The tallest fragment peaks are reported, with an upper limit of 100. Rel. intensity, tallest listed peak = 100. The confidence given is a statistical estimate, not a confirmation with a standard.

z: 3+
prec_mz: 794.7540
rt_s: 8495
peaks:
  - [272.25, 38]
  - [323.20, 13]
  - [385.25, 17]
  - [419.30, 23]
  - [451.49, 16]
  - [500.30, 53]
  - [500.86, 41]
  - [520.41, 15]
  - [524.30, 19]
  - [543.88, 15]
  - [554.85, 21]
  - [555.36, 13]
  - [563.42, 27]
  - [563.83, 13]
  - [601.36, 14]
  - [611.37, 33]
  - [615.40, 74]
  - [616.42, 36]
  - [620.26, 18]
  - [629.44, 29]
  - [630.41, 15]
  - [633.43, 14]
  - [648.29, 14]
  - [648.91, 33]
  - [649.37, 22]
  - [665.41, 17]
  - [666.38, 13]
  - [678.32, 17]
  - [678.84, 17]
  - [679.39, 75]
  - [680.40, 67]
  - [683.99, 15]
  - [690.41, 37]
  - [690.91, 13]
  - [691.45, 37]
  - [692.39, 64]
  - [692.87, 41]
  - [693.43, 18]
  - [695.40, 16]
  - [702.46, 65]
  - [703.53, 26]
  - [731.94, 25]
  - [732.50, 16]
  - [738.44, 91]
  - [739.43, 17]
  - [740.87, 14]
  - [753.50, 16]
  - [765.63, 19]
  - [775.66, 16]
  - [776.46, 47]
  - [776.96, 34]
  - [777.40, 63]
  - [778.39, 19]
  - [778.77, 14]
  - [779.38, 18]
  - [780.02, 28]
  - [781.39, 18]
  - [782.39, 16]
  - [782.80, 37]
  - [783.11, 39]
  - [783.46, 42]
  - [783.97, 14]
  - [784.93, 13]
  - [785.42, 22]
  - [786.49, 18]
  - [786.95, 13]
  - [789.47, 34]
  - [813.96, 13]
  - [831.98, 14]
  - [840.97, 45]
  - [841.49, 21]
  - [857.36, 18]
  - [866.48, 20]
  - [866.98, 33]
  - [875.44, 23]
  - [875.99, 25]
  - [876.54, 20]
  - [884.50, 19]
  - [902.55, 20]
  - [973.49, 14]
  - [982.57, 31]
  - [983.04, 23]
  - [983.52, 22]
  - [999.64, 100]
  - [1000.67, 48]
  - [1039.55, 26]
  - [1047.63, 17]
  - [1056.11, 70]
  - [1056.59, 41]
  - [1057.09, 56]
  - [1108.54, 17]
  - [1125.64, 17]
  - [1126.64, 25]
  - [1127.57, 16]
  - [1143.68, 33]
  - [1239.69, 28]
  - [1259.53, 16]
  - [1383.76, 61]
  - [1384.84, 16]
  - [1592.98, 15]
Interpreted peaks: y2 = 272.25 | y3 = 419.30 | y5 = 615.40 | y6 = 702.46 | y7 = 789.47 | y8 = 902.55 | y9 = 999.64 | y10 2+ = 543.88 | y11 = 1143.68 | b5 = 738.44 | b8 = 1039.55 | b9 = 1126.64 | b10 = 1239.69 | b11 2+ = 648.91 | b12 = 1383.76 | b12 2+ = 692.39 | b13 2+ = 740.87 | b15 2+ = 840.97 | b18 2+ = 982.57 | b19 2+ = 1056.11 | y11-H2O = 1125.64 | y15-H2O 2+ = 765.63 | b10-H2O 2+ = 611.37 | b13-H2O 2+ = 731.94 | b15-H2O 2+ = 831.98 | y4-H2O or y9 2+ = 500.30 | b16 2+ or y8-H2O = 884.50 | y5 isotope = 616.42 | y6 isotope = 703.53 | b5 isotope = 739.43 | y9 isotope = 1000.67 | b9 isotope = 1127.57 | b12 isotope = 1384.84
Interpretation: [iTRAQ8plex]-TFGGAPGFSLGSPLSSPVFPR [99%]
PTMs: an iTRAQ 8-plex tag on the N-terminus
Elemental formula: C104[13C]7H168N27[15N]O30
Explained intensity: 43%
Protein match: Desmin (Des, P48675)
Location: 17-37
Precursor neutral mass: 2381.240 Da

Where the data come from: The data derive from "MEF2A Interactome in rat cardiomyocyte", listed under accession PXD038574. The sample originates from Rattus norvegicus. Recorded for this sample: strain: Sprague Dawley; material: primary neonatal cardiomyocytes; treatment: anti-Flag immunoprecipitation; medium: DMEM/F12 with 10% fetal bovine serum; mixed conditions: 3 Flag-MEF2A transfected and 3 non-transfected control IPs. Digested with trypsin. Peptides were fragmented with CID and the spectra were recorded on Orbitrap Fusion. Fragment m/z values are accurate only to about 0.5.